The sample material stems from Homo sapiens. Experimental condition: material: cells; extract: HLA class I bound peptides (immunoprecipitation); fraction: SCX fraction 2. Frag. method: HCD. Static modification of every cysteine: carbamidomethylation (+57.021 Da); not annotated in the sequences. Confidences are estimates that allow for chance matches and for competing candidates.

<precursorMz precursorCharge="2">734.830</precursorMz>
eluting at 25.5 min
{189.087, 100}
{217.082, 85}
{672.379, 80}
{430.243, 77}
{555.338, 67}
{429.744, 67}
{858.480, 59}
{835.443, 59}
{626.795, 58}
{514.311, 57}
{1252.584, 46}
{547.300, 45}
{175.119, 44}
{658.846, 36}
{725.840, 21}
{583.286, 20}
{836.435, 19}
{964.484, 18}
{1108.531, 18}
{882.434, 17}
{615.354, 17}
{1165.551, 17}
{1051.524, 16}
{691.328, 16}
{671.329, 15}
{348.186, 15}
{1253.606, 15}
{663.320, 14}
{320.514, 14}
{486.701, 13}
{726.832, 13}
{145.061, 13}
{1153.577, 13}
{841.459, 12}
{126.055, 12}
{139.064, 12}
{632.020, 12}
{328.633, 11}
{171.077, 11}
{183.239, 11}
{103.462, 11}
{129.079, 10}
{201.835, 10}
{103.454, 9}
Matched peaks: [(145.061, "SG internal"), (189.087, "a(2)"), (217.082, "b(2)"), (514.311, "y(5)"), (583.286, "y(12)^2"), (615.354, "y(6)"), (626.795, "y(13)^2"), (672.379, "y(7)"), (691.328, "y(14)^2"), (725.840, "precursor-H2O^2"), (835.443, "y(8)"), (964.484, "y(9)"), (1051.524, "y(10)"), (1108.531, "y(11)"), (1165.551, "y(12)"), (1252.584, "y(13)")]
Best candidate: SESGGSEYGTGPGRK
Confidence: 0.90
Calculated monoisotopic mass: 1467.6590 Da
Cleavages seen: 10 of 14
Protein's organism: Homo sapiens
Neutral mass: 1467.645 Da